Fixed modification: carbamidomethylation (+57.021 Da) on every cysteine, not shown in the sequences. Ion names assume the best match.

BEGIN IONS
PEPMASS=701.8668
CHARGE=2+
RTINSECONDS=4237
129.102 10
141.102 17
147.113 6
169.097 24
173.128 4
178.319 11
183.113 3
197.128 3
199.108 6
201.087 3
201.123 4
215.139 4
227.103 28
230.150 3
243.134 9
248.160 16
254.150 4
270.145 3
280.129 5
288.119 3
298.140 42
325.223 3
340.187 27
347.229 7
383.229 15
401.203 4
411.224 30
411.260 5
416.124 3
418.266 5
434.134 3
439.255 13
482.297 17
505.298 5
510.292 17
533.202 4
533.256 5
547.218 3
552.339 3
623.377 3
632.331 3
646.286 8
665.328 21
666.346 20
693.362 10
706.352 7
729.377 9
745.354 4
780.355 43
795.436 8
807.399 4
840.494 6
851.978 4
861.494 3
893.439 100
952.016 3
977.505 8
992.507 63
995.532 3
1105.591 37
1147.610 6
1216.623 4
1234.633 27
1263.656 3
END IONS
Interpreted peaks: y1-H2O+ at 129.102 | a2+ at 141.102 | y1+ at 147.113 | b2+ at 169.097 | internal-PE-CO at 199.108 | internal-EL-CO at 215.139 | internal-PE at 227.103 | y2-H2O+ at 230.150 | internal-EL at 243.134 | y2+ at 248.160 | a3+ at 270.145 | b3-H2O+ at 280.129 | b3+ at 298.140 | internal-PEL at 340.187 | y3+ at 347.229 | a4+ at 383.229 | b4+ at 411.224 | y4+ at 418.266 | internal-DCSA at 434.134 | internal-PELV at 439.255 | a5+ at 482.297 | y5+ at 505.298 | b5+ at 510.292 | internal-PELVL at 552.339 | b6+ at 623.377 | y6+ at 665.328 | y12++ at 666.346 | y7+ at 780.355 | y8+ at 893.439 | y9+ at 992.507 | y10+ at 1105.591 | y11-H2O+ at 1216.623 | y11+ at 1234.633
Match: APELVLDCSAVTK, almost certain
Modifications: only the fixed ones
Error: +1.2 ppm
Observed mass: 1401.719 Da
Order not fixed by the main ion series: none
Apparently also in the isolation window: LSAEIGLRPPPATAPVKEEQ/3 at m/z 701.72, with b2+ at 201.123 | b4+ at 401.203 | y4+ at 533.256 | y6+ at 729.377 | b8+ at 840.494 | y12+ at 1263.656

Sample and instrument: Experimental condition: organism: Homo sapiens; method: Orbitrap Fusion Lumos, trypsin digest, EThcD. Enzyme used for proteolysis: trypsin. Fragmentation mode: HCD.